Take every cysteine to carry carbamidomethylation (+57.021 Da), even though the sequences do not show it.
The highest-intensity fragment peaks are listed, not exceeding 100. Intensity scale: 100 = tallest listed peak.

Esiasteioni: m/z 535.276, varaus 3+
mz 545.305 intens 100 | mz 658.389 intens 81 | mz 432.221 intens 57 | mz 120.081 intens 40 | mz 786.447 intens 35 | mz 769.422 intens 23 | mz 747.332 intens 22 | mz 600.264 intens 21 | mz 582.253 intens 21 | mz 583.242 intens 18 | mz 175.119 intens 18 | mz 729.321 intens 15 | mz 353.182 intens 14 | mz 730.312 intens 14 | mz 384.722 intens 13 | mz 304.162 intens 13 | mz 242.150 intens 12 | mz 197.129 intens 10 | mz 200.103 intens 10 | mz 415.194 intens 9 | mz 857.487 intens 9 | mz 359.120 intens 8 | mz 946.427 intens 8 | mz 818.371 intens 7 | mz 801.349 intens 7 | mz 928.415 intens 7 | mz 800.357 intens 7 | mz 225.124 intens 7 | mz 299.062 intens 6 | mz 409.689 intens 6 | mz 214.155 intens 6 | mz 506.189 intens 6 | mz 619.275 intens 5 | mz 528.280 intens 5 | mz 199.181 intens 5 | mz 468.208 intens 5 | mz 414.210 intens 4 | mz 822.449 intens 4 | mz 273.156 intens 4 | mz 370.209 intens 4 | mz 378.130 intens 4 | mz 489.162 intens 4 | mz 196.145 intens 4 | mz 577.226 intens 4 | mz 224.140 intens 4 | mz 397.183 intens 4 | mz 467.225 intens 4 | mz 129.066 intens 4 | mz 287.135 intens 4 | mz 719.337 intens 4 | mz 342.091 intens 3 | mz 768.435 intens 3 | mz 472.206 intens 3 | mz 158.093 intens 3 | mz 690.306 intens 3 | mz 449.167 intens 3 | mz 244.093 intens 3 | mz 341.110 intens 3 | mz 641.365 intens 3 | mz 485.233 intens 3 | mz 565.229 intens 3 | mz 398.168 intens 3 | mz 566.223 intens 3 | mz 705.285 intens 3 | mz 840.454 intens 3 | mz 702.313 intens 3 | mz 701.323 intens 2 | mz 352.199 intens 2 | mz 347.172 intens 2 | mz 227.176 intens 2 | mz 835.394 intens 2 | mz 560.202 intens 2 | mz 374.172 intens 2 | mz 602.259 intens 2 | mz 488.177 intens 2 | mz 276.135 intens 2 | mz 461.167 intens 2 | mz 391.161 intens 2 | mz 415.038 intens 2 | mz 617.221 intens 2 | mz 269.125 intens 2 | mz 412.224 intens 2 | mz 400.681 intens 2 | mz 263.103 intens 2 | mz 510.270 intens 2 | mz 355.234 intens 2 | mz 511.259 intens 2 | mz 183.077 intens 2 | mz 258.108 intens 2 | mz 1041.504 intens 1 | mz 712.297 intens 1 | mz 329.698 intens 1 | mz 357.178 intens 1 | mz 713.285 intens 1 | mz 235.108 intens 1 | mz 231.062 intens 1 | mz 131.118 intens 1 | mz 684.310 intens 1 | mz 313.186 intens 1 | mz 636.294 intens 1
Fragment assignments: 175.119 = y1; 304.162 = y2; 432.221 = y3; 545.305 = y4; 273.156 = y4++; 658.389 = y5; 329.698 = y5++; 786.447 = y6; 857.487 = y7; 242.150 = b2; 370.209 = b3; 485.233 = b4; 600.264 = b5; 747.332 = b6; 818.371 = b7; 946.427 = b8; 158.093 = y1-NH3; 287.135 = y2-NH3; 414.210 = y3-H2O; 415.194 = y3-NH3; 528.280 = y4-NH3; 641.365 = y5-NH3; 768.435 = y6-H2O; 769.422 = y6-NH3; 384.722 = y6-H2O++; 840.454 = y7-NH3; 224.140 = b2-H2O; 225.124 = b2-NH3; 352.199 = b3-H2O; 353.182 = b3-NH3; 467.225 = b4-H2O; 468.208 = b4-NH3; 582.253 = b5-H2O; 583.242 = b5-NH3; 729.321 = b6-H2O; 730.312 = b6-NH3; 800.357 = b7-H2O; 801.349 = b7-NH3; 928.415 = b8-H2O; 1041.504 = b9-H2O; 214.155 = a2; 719.337 = a6; 199.181 = int LL-CO; 200.103 = int AQ; 227.176 = int LL; 231.062 = int DD; 235.108 = int DF-CO; 244.093 = int QD; 258.108 = int QE; 263.103 = int DF; 313.186 = int AQL; 347.172 = int FAQ; 355.234 = int QLL; 357.178 = int LQD; 359.120 = int QDD; 378.130 = int DDF; 449.167 = int DDFA; 472.206 = int LQDD; 506.189 = int QDDF; 120.081 = Imm-F
Candidate: QLQDDFAQLLQER, very strong, 99%
Mods: none | Elemental formula: C69H110N20O24 | Theoretical neutral mass: 1602.8002 Da | Share of listed intensity explained: 86% | Bond coverage: 11 of 12 | From protein: Leucine zipper putative tumor suppressor 2 (LZTS2, Q9BRK4) | Location: 403-415 | Precursor neutral mass: 1602.806 Da

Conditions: The sample analysed here came from Homo sapiens. Proteins were proteolysed with trypsin. Fragmentation by HCD.